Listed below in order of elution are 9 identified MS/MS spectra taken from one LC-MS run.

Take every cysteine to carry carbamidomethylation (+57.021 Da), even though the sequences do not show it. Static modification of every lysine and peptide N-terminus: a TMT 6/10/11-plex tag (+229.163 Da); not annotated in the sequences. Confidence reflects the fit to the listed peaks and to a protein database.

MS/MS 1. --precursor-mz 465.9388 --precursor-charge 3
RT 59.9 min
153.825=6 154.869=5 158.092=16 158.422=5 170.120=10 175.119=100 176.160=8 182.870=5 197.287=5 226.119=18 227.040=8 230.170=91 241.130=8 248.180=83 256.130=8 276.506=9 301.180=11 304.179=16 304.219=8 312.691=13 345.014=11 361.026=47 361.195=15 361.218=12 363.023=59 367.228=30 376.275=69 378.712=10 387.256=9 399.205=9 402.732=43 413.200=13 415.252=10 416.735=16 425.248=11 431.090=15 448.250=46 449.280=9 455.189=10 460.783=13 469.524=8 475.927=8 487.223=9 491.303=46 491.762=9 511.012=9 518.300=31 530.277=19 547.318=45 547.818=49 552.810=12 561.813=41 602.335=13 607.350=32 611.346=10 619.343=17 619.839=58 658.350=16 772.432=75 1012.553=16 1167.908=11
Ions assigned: 175.119 y1, 361.218 y3, 448.250 y4, 547.318 y5, 772.432 y7, 367.228 b1, 312.691 b3^2, 425.248 b5^2, 518.300 b7^2, 561.813 b8^2, 611.346 b9^2, 158.092 y1-17, 658.350 y6-17, 1012.553 y9-17, 607.350 b3-17, 304.179 b3-17^2, 416.735 b5-17^2, 552.810 b8-18^2, 230.170 whole tag
Proposed sequence: HTRPQVSSVR [almost certain]

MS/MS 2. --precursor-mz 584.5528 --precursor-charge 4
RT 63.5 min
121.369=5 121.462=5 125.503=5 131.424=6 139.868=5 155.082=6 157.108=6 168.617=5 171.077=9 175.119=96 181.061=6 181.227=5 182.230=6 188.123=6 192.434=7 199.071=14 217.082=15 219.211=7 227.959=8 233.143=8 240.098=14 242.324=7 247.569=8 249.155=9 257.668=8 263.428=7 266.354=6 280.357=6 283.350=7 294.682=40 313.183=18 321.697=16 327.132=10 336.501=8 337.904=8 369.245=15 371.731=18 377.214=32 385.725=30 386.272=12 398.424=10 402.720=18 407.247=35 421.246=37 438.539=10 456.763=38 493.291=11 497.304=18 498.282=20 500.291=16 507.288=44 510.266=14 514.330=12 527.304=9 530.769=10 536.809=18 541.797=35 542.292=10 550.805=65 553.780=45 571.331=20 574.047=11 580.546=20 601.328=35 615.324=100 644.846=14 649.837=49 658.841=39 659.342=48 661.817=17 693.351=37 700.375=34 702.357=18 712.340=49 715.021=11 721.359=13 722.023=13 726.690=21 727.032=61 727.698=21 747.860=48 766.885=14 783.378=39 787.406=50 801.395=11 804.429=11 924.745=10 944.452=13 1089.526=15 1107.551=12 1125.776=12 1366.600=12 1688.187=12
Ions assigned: 175.119 y1, 294.682 y5^2, 804.429 y7, 402.720 y7^2, 510.266 y9^2, 553.780 y10^2, 661.817 y12^2, 712.340 y13^2, 747.860 y14^2, 783.378 y15^2, 386.272 b1, 514.330 b2, 257.668 b2^2, 321.697 b3^2, 385.725 b4^2, 421.246 b5^2, 456.763 b6^2, 507.288 b7^2, 550.805 b8^2, 615.324 b9^2, 658.841 b10^2, 702.357 b11^2, 157.108 y1-18, 500.291 y4-17, 571.331 y5-17, 700.375 y6-17, 787.406 y7-17, 1089.526 y10-17, 497.304 b2-17, 249.155 b2-17^2, 313.183 b3-17^2, 377.214 b4-17^2, 498.282 b7-18^2, 541.797 b8-18^2, 542.292 b8-17^2, 649.837 b10-18^2, 693.351 b11-18^2, 801.395 b13-17^2, 944.452 b16-18^2, 199.071 int SE-18, 217.082 int SE, 659.342 b10^2+i
Proposed sequence: RQQQAATSESSQSEASVRR [almost certain]

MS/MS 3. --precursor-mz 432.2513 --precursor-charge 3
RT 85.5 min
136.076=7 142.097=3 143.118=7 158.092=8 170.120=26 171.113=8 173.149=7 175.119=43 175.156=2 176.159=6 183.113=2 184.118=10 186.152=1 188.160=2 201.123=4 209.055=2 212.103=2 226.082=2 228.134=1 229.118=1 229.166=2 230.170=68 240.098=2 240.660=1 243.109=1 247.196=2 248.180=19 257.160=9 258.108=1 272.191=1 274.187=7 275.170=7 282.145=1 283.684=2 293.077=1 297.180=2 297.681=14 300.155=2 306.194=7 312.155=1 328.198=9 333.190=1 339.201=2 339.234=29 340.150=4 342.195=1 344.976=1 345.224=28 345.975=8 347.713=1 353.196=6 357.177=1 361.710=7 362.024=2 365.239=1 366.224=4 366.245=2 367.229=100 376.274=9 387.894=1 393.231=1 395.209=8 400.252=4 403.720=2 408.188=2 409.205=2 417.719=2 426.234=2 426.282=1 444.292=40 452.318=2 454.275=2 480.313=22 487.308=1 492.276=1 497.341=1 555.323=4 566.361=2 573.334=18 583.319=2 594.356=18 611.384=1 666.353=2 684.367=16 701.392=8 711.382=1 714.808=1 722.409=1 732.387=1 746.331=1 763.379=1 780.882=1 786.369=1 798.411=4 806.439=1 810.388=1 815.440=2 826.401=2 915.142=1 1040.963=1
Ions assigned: 175.119 y1, 274.187 y2, 345.224 y3, 444.292 y4, 573.334 y5, 701.392 y6, 815.440 y7, 367.229 b1, 184.118 b1^2, 480.313 b2, 240.660 b2^2, 594.356 b3, 297.681 b3^2, 722.409 b4, 361.710 b4^2, 426.234 b5^2, 158.092 y1-17, 257.160 y2-17, 328.198 y3-17, 426.282 y4-18, 555.323 y5-18, 684.367 y6-17, 342.195 y6-18^2, 798.411 y7-17, 353.196 b4-17^2, 417.719 b5-17^2, 339.234 a1, 452.318 a2, 566.361 a3, 143.118 int VA-28, 171.113 int VA, 201.123 int EV-28, 228.134 int LN, 229.118 int EV, 240.098 int QE-18, 243.109 int NQ, 258.108 int QE, 282.145 int EVA-18, 300.155 int EVA, 357.177 int QEV, 230.170 whole tag
Proposed sequence: HLNQEVAVR [almost certain]

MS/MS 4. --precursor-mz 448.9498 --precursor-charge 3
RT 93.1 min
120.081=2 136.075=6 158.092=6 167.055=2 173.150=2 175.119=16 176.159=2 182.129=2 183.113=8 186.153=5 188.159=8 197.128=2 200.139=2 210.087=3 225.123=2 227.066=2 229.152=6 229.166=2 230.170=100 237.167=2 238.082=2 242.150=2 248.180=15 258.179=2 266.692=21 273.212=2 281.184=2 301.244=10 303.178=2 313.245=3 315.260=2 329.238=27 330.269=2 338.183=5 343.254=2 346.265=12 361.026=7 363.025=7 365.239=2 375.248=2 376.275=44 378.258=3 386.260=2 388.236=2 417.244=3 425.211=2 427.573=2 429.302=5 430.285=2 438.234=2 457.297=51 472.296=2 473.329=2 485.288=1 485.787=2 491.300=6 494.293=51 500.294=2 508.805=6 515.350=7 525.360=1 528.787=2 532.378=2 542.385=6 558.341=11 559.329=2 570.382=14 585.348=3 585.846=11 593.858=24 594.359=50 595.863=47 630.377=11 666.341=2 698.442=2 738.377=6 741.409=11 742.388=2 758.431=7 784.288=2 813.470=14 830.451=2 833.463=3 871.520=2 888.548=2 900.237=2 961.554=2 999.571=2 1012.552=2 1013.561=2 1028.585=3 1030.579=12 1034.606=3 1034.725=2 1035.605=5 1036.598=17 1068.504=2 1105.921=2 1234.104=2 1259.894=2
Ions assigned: 376.275 y1, 532.378 y2, 266.692 y2^2, 388.236 y4^2, 888.548 y5, 508.805 y6^2, 329.238 b1, 457.297 b2, 570.382 b3, 698.442 b4, 813.470 b5, 485.288 b6^2, 515.350 y2-17, 258.179 y2-17^2, 630.377 y3-17, 758.431 y4-17, 871.520 y5-17, 999.571 y6-17, 500.294 y6-17^2, 301.244 a1, 429.302 a2, 542.385 a3, 230.170 whole tag, 485.787 b6^2+i
Proposed sequence: VQLQDRK [almost certain]

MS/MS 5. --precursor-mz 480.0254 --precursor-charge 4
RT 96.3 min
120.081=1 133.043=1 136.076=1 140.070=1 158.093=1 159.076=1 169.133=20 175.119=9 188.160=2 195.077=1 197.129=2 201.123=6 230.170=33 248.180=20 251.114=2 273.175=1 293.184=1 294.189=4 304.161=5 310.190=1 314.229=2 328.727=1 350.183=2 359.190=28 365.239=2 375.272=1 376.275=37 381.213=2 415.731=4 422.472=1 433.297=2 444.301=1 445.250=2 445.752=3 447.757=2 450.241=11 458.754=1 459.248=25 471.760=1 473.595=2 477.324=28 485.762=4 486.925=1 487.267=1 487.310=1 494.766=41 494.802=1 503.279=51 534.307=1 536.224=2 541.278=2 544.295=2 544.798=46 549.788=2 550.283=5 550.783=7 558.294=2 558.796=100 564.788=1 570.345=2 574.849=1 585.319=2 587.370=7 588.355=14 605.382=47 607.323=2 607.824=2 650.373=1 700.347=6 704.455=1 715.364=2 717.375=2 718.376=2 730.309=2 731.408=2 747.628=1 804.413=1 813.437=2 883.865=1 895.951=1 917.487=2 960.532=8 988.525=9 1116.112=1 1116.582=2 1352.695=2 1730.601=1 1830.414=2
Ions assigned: 376.275 y1, 477.324 y2, 605.382 y3, 704.455 y4, 717.375 b4, 359.190 b4^2, 415.731 b5^2, 917.487 b6, 459.248 b6^2, 988.525 b7, 494.766 b7^2, 1116.582 b8, 558.796 b8^2, 607.323 b9^2, 587.370 y3-18, 588.355 y3-17, 294.189 y3-18^2, 585.319 b3-17, 700.347 b4-17, 350.183 b4-18^2, 813.437 b5-17, 450.241 b6-18^2, 485.762 b7-18^2, 549.788 b8-18^2, 550.283 b8-17^2, 960.532 a7, 159.076 int SA, 169.133 int PV-28, 197.129 int PV, 201.123 int LS, 230.170 whole tag, 550.783 b8-17^2+i, 607.824 b9^2+i
Proposed sequence: SREDLSAQPVQTK [almost certain]

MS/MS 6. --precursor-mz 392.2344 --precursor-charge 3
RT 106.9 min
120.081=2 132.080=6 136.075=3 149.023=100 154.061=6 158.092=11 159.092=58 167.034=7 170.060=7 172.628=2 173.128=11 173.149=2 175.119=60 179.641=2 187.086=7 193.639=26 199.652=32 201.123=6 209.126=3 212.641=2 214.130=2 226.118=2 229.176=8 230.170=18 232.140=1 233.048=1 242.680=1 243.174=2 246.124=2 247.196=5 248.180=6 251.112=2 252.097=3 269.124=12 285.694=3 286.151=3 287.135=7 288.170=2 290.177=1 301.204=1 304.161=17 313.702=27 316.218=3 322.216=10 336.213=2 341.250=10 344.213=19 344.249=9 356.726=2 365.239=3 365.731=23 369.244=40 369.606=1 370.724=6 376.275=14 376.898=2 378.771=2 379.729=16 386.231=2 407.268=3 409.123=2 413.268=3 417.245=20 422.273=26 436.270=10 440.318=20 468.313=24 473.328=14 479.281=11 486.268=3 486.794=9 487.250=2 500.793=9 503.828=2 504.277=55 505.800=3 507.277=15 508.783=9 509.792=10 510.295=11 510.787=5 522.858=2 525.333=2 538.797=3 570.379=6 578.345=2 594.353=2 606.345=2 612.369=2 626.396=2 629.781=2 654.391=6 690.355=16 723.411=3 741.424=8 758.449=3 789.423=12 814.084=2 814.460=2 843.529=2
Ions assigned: 175.119 y1, 304.161 y2, 417.245 y3, 209.126 y3^2, 504.277 y4, 690.355 y5, 789.423 y6, 193.639 b1^2, 243.174 b2^2, 336.213 b3^2, 758.449 b4, 379.729 b4^2, 436.270 b5^2, 500.793 b6^2, 158.092 y1-17, 286.151 y2-18, 287.135 y2-17, 486.268 y4-18, 487.250 y4-17, 468.313 b2-17, 654.391 b3-17, 741.424 b4-17, 370.724 b4-18^2, 386.231 prec-18^3, 159.092 immonium W, 230.170 whole tag
Proposed sequence: RVWSLER [almost certain]

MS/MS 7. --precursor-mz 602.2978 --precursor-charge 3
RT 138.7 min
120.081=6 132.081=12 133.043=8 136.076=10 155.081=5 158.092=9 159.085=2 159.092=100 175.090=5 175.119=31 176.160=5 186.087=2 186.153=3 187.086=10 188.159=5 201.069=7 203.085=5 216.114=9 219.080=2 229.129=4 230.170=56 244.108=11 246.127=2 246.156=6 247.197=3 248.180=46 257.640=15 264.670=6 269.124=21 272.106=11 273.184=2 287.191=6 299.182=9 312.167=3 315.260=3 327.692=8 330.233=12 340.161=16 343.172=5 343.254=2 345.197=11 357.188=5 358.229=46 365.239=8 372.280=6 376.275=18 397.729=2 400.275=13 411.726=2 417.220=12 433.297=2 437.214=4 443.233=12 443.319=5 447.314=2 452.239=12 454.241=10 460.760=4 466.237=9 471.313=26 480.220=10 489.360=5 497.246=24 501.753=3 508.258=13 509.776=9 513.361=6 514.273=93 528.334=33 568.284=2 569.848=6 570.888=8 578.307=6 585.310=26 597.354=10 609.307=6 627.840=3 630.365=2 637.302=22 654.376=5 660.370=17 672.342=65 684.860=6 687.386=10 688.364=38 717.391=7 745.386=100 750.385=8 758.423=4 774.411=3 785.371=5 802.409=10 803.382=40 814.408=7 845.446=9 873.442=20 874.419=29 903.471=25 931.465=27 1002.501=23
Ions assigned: 175.119 y1, 246.156 y2, 417.220 y4, 514.273 y5, 257.640 y5^2, 585.310 y6, 672.342 y7, 803.382 y8, 874.419 y9, 358.229 b1, 471.313 b2, 528.334 b3, 688.364 b4, 745.386 b5, 931.465 b6, 1002.501 b7, 158.092 y1-17, 229.129 y2-17, 343.172 y3-17, 497.246 y5-17, 568.284 y6-17, 785.371 y8-18, 330.233 a1, 443.319 a2, 660.370 a4, 717.391 a5, 903.471 a6, 155.081 int PG, 175.090 int AM-28, 186.087 int NA, 201.069 int MS-18, 203.085 int AM, 216.114 int GW-28, 219.080 int MS, 244.108 int GW, 269.124 int PGN, 340.161 int APGN, 133.043 immonium C(cam), 159.092 immonium W, 230.170 whole tag
Proposed sequence: QLGCGWAMSAPGNAR [almost certain]

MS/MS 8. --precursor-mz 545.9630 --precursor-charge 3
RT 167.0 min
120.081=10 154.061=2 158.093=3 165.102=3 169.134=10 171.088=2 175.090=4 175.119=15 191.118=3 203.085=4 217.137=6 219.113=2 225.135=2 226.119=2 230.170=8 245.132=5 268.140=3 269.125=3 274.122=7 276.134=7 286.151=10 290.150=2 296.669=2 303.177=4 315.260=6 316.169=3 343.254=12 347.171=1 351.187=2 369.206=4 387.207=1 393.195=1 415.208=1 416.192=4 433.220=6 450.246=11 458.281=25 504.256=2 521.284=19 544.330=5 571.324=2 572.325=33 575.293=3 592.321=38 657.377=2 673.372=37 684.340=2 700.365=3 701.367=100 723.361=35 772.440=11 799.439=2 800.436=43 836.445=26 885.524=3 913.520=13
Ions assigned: 175.119 y1, 303.177 y2, 450.246 y3, 521.284 y4, 592.321 y5, 723.361 y6, 836.445 y7, 343.254 b1, 458.281 b2, 572.325 b3, 701.367 b4, 800.436 b5, 913.520 b6, 158.093 y1-17, 286.151 y2-17, 433.220 y3-17, 504.256 y4-17, 575.293 y5-17, 684.340 b4-17, 315.260 a1, 544.330 a3, 673.372 a4, 772.440 a5, 885.524 a6, 175.090 int MA-28, 191.118 int AF-28, 203.085 int MA, 217.137 int LM-28, 219.113 int AF, 245.132 int LM, 274.122 int MAA, 276.134 int FQ, 290.150 int AAF, 316.169 int LMA, 347.171 int AFQ, 387.207 int LMAA, 120.081 immonium F, 230.170 whole tag
Proposed sequence: IDNEVLMAAFQR [almost certain]

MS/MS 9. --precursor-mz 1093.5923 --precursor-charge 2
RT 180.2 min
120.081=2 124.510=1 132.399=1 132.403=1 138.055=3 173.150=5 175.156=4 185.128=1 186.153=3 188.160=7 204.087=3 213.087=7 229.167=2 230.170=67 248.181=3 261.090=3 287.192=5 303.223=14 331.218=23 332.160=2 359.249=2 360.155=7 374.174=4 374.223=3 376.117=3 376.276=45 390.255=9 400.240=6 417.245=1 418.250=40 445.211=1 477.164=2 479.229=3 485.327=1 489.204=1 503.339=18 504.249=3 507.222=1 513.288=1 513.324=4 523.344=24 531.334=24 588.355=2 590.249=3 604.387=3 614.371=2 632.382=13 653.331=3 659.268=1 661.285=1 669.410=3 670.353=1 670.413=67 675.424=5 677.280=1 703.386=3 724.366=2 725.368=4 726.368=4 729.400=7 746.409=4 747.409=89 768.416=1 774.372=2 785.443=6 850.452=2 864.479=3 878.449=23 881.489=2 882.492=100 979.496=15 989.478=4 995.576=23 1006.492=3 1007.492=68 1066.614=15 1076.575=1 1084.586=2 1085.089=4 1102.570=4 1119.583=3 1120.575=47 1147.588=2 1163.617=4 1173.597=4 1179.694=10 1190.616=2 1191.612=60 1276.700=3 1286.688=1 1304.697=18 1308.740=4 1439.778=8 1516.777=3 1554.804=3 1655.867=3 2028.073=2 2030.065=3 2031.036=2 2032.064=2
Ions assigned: 376.276 y1, 523.344 y2, 670.413 y3, 785.443 y4, 882.492 y5, 995.576 y6, 1066.614 y7, 1179.694 y8, 1308.740 y9, 1439.778 y10, 1554.804 y11, 1655.867 y12, 331.218 b1, 418.250 b2, 531.334 b3, 632.382 b4, 747.409 b5, 878.449 b6, 1007.492 b7, 1120.575 b8, 1191.612 b9, 1304.697 b10, 1516.777 b12, 359.249 y1-17, 768.416 y4-17, 864.479 y5-18, 400.240 b2-18, 513.324 b3-18, 614.371 b4-18, 729.400 b5-18, 989.478 b7-18, 1102.570 b8-18, 1173.597 b9-18, 1286.688 b10-18, 303.223 a1, 390.255 a2, 503.339 a3, 604.387 a4, 850.452 a6, 979.496 a7, 1163.617 a9, 1276.700 a10, 1084.586 prec-18^2, 1085.089 prec-17^2, 185.128 int LA, 213.087 int PD, 261.090 int ME, 360.155 int PDF, 374.174 int MEL, 376.117 int DME, 445.211 int MELA, 477.164 int TDME, 489.204 int DMEL, 507.222 int PDFF, 120.081 immonium F, 230.170 whole tag
Proposed sequence: TSITDMELALPDFFK [almost certain]

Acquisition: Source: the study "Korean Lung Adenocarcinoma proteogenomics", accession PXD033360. The sample originates from Homo sapiens. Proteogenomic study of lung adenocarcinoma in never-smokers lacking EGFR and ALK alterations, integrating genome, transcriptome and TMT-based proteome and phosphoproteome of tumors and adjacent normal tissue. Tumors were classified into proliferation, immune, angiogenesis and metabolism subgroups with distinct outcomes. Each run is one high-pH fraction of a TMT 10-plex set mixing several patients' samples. Protein digestion was performed with trypsin. The peptide ions were fragmented by HCD; the mass spectrometer was Q Exactive.